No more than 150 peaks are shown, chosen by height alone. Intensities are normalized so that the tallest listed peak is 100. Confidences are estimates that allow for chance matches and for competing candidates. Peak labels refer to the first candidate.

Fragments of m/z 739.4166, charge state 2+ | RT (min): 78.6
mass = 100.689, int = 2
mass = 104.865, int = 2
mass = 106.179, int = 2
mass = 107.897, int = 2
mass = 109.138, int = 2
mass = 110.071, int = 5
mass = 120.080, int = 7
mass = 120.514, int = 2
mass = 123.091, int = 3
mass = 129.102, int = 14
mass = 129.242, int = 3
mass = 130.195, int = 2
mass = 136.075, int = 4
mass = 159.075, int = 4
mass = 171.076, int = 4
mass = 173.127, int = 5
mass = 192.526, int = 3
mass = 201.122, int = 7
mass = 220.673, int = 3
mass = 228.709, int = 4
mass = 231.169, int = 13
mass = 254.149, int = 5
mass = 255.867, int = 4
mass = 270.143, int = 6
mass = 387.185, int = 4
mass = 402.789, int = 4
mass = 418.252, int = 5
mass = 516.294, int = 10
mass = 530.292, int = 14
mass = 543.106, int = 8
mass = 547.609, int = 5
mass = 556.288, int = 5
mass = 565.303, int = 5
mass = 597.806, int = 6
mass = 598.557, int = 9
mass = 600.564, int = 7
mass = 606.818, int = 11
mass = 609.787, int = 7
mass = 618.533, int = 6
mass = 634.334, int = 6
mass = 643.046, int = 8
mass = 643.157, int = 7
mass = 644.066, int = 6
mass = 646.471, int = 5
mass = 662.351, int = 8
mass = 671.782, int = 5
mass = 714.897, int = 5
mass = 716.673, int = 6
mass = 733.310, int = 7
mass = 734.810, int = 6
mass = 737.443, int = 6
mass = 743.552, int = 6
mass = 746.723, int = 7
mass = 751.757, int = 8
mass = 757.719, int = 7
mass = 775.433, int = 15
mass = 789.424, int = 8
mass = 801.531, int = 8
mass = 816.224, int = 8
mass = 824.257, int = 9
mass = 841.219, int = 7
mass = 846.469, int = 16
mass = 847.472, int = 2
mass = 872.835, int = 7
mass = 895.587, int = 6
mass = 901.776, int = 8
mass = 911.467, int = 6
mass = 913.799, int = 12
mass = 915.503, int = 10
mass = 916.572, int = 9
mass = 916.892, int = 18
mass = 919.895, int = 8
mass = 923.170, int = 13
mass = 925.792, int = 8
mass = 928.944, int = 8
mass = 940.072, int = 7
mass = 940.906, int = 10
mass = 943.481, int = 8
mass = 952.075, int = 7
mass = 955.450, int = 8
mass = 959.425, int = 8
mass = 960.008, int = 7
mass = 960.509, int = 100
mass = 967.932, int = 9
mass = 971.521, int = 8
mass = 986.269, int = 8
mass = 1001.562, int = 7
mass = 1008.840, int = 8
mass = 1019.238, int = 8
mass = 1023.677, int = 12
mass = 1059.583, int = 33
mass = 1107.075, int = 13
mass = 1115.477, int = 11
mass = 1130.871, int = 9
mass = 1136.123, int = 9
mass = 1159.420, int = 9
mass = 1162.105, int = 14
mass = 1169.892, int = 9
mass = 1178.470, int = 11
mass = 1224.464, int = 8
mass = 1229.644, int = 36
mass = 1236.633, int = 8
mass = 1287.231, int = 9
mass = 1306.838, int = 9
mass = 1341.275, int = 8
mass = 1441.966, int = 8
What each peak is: 120.080 is F immonium; 159.075 is b2+; 231.169 is y2+; 254.149 is b3-H2O+; 387.185 is b4+; 530.292 is b10++; 662.351 is b6+; 775.433 is b7+; 846.469 is b8+; 847.472 is b8+ isotope; 943.481 is b9-NH3+; 960.509 is b9+; 1059.583 is b10+; 1229.644 is b12-H2O+
What it could be: {"ASLDKFLANVSTVL": 0.99}
Mods: none
Elemental formula: C67H112N16O21
Matched intensity: 29%
Bonds covered: 8 of 13
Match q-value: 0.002
Observed mass: 1476.819 Da

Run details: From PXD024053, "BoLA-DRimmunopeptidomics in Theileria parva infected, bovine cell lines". Sample from Bos taurus. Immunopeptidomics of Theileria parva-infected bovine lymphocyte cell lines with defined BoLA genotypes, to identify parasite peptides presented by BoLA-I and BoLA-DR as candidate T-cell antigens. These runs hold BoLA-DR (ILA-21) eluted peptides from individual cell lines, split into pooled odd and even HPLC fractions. The peptides were not produced by a protease digestion step.